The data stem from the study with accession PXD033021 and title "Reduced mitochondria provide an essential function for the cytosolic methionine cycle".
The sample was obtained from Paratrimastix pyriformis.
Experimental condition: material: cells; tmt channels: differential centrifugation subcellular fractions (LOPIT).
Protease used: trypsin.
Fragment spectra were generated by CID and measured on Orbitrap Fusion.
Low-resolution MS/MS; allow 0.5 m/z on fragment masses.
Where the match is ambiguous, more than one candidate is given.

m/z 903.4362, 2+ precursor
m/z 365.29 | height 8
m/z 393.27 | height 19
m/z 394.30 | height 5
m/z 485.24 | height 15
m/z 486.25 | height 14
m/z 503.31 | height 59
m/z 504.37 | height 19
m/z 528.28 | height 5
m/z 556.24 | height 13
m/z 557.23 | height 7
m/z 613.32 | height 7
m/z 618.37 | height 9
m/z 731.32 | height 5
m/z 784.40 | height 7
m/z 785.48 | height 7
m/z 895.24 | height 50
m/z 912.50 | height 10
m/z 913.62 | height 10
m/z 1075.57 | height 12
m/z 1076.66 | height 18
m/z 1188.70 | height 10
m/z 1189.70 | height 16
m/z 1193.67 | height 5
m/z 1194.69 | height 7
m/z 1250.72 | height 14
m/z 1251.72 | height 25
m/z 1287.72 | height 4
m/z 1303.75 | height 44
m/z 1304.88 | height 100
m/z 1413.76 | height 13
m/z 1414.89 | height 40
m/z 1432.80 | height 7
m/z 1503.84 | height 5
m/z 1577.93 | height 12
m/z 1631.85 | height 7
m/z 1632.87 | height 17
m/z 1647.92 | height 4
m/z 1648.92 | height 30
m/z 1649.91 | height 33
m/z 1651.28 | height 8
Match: [TMT6plex]-YYGGNQYIDQAER
Match confidence: 99%
Not ruled out: nothing close
Modified residues: a TMT 6/10/11-plex tag on the N-terminus | Molecular formula: C77[13C]4H117N20[15N]O26 | Calculated monoisotopic mass: 1804.8583 Da | Error: -0.3 ppm | Share of listed intensity explained: 41% | Bonds covered: 9 of 12 | Species: Paratrimastix pyriformis
Interpreted peaks:
m/z 503.31: y4
m/z 618.37: y5
m/z 731.32: y6
m/z 1193.67: y10
m/z 1250.72: y11
m/z 1413.76: y12
m/z 393.27: b1
m/z 556.24: b2
m/z 613.32: b3
m/z 784.40: b5
m/z 912.50: b6
m/z 1075.57: b7
m/z 1188.70: b8
m/z 1303.75: b9
m/z 1631.85: b12
m/z 485.24: y4-18
m/z 365.29: a1
m/z 528.28: a2
m/z 394.30: b1 13C
m/z 504.37: y4 13C